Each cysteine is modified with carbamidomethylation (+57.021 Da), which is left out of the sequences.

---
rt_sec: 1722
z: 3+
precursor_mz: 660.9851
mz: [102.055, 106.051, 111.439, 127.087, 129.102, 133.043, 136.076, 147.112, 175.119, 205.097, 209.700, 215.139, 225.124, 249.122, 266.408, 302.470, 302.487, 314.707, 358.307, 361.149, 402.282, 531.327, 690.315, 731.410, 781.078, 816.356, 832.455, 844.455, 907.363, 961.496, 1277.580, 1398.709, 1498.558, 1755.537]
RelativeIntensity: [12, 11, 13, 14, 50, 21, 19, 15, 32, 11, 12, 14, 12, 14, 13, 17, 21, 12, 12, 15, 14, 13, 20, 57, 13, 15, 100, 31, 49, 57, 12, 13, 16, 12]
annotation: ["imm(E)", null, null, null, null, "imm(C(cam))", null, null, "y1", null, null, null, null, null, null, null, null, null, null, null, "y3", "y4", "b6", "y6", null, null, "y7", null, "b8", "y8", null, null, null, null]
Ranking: {"KMEDSVGCLETAEEVKR": "high"}
Calculated mass: 1979.9292 Da
Mass error: +2.1 ppm
Intensity explained: 49%
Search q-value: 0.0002
From protein: Myosin-9 (MYH9, P35579)
Neutral mass: 1979.933 Da

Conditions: The sample analysed here came from Homo sapiens. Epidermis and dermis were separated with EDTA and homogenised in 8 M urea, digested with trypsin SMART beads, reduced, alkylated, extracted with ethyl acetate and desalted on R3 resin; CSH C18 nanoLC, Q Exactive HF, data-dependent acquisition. The proteins were cleaved with trypsin.